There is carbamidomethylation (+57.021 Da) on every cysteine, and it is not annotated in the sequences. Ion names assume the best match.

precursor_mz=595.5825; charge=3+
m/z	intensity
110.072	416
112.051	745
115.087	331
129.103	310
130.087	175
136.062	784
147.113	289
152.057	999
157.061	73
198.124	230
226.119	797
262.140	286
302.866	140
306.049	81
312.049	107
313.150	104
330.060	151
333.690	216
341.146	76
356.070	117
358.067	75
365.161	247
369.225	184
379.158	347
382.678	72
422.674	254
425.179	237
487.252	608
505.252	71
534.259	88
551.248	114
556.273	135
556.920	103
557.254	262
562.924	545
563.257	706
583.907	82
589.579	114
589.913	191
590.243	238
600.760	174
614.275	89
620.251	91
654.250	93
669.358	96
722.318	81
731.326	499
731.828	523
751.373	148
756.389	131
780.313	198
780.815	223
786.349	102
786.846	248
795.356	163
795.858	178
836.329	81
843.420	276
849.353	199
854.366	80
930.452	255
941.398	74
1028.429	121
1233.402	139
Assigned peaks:
| m/z | ion |
|---|---|
| 147.113 | y1 |
| 262.140 | y2 |
| 487.252 | y4 |
| 654.250 | y5 |
| 854.366 | y7 |
| 941.398 | y8 |
| 1028.429 | y9 |
| 780.313 | y13++ |
| 226.119 | b2 |
| 313.150 | b3 |
| 620.251 | b5 |
| 379.158 | b6++ |
| 422.674 | b7++ |
| 129.103 | y1-H2O |
| 130.087 | y1-NH3 |
| 556.273 | y5-H3PO4 |
| 669.358 | y6-H3PO4 |
| 756.389 | y7-H3PO4 |
| 843.420 | y8-H3PO4 |
| 930.452 | y9-H3PO4 |
| 534.259 | y10-H3PO4++ |
| 614.275 | y11-H3PO4++ |
| 731.326 | y13-H3PO4++ |
| 795.356 | y14-H3PO4++ |
| 600.760 | b11-H3PO4++ |
| 198.124 | a2 |
| 562.924 | parent-H3PO4+++ |
| 589.579 | parent-H2O+++ |
| 589.913 | parent-NH3+++ |
| 341.146 | internal-PQD |
| 110.072 | imm(H) |
| 563.257 | parent-H3PO4+++ 13C |
| 590.243 | parent-NH3+++ 13C |
| 731.828 | y13-H3PO4++ 13C |
| 780.815 | y13++ 13C |
| 795.858 | y14-H3PO4++ 13C |
Interpretation: PQSFCHSSSIS[Phospho]PQDK
Conf.: 99%
Alternative assignments: none close
Modifications: phosphorylation on S11
Explained intensity: 60%
Cleavages seen: 10 of 14
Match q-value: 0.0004
Protein: Arf-GAP with SH3 domain, ANK repeat and PH domain-containing protein 1 (ASAP1, Q9ULH1)
Location: 736-750
Species: Homo sapiens
Neutral mass: 1783.726 Da
Order taken from the database: P1-Q2, F4-C5, S9-I10, P12-Q13

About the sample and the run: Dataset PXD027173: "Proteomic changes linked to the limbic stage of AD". Taxon: Homo sapiens. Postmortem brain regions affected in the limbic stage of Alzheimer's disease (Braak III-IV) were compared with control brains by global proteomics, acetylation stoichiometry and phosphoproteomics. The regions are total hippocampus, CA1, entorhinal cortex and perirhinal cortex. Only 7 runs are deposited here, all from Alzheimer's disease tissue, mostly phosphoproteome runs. Sample conditions: material: brain tissue, entorhinal cortex; clinical group: Alzheimer's disease (Braak stage III-IV); extract: Fe(III)-IMAC phosphopeptide enrichment. Digestion: trypsin. Mass spectrometer: Q Exactive HF. Fragmentation method: HCD.